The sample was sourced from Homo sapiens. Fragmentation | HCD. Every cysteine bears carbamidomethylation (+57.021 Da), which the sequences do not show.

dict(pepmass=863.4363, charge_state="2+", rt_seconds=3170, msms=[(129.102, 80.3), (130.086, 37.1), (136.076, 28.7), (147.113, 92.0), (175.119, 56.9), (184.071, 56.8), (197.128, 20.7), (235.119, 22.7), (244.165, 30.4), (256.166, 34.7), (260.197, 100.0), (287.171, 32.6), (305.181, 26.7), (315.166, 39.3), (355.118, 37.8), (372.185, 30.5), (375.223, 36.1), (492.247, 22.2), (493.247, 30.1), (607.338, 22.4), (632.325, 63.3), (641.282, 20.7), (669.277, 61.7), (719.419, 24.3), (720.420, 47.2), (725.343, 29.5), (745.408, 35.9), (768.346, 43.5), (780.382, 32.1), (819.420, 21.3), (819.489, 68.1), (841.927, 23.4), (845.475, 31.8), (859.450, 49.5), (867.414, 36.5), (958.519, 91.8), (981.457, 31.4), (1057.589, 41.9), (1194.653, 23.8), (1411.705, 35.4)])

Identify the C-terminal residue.
Lysine, K.

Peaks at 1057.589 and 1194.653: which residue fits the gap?
The spacing of 137.064 matches histidine (H), whose residue mass is 137.059.

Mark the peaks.
y1 +K (147.11), y2 +L (260.20), y3 +D (375.22), y6 +GAE (632.33), y7 +I (745.41), y8 +N (859.45), y9 +V (958.52), y10 +V (1057.59), y11 +H (1194.65), y13 +GC (1411.71), b3 +(+43.01)-SAI (315.17), b4 +G (372.19), b6 +CH (669.28), b7 +V (768.35), b8 +V (867.41), b9 +N (981.46), y1-H2O (129.10), y1-NH3 (130.09), b2-H2O (184.07), a3 (287.17), a6 (641.28), GCH internal (355.12)

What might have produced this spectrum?
(+43.01)-SAIGCHVVNIGAEDLK
Match confidence: 99%

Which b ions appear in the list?
b3, b4, b6, b7, b8 and b9.

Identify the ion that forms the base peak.
m/z: 260.197 | Ion: y2 | Description: the last 2 residues (LK), charge 1+

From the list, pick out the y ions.
y1, y2, y3, y6, y7, y8, y9, y10, y11 and y13.